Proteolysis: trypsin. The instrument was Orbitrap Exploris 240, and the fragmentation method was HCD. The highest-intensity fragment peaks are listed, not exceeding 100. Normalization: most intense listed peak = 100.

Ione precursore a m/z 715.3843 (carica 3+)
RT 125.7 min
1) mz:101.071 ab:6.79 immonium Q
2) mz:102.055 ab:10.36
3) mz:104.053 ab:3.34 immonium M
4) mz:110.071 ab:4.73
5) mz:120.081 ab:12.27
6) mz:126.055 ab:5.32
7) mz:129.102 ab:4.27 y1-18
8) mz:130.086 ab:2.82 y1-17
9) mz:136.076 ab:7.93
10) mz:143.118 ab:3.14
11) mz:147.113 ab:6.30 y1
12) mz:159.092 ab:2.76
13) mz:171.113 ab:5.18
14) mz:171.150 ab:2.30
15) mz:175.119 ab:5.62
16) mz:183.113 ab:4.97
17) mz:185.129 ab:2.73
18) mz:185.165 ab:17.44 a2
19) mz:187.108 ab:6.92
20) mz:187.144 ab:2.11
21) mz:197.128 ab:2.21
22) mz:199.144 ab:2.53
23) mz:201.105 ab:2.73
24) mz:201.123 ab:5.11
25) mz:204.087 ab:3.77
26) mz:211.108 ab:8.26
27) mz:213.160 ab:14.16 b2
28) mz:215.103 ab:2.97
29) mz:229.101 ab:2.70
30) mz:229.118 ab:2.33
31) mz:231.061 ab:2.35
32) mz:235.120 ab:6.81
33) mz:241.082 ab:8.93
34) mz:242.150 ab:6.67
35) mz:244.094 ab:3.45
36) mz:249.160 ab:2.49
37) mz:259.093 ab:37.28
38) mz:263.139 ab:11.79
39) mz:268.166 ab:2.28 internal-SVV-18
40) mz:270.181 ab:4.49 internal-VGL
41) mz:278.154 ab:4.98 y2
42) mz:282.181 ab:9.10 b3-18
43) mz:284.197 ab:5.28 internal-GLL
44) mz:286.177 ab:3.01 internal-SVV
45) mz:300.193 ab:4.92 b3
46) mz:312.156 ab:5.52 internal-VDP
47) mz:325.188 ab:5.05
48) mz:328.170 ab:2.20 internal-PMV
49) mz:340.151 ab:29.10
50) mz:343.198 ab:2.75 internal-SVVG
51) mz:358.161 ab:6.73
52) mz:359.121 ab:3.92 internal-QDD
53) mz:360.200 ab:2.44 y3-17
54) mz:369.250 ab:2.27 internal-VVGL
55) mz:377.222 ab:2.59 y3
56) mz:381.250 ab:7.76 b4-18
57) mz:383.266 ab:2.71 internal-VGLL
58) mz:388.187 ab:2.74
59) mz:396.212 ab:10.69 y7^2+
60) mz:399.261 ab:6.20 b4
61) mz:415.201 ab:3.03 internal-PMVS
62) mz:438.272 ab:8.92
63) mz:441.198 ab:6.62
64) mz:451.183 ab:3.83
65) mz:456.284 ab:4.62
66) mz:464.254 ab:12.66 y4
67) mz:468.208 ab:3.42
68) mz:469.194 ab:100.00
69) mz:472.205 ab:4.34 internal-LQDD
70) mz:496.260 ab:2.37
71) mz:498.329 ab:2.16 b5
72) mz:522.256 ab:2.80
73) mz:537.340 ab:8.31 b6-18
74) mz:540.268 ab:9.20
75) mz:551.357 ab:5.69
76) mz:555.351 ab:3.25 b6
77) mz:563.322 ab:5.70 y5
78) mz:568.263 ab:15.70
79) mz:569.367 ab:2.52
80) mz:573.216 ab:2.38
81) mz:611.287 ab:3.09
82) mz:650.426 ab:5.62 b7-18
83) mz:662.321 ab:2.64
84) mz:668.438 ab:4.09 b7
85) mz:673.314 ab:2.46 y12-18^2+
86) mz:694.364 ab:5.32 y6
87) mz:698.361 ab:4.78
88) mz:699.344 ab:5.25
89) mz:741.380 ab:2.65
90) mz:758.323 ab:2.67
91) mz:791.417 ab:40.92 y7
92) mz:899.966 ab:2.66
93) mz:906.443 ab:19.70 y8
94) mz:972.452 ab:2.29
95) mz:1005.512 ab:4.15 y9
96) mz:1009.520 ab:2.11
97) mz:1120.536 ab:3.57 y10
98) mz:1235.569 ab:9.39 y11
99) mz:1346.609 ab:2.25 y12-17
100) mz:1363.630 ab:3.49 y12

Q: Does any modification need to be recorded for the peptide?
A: Negative.

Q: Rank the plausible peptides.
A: VLSVVGLLQDDVDPMVSVMK
Confidence: confident, 99%

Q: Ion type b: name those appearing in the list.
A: b2, b3, b4, b5, b6 and b7.

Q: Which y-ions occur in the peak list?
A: y1, y2, y3, y4, y5, y6, y7, y8, y9, y10, y11 and y12.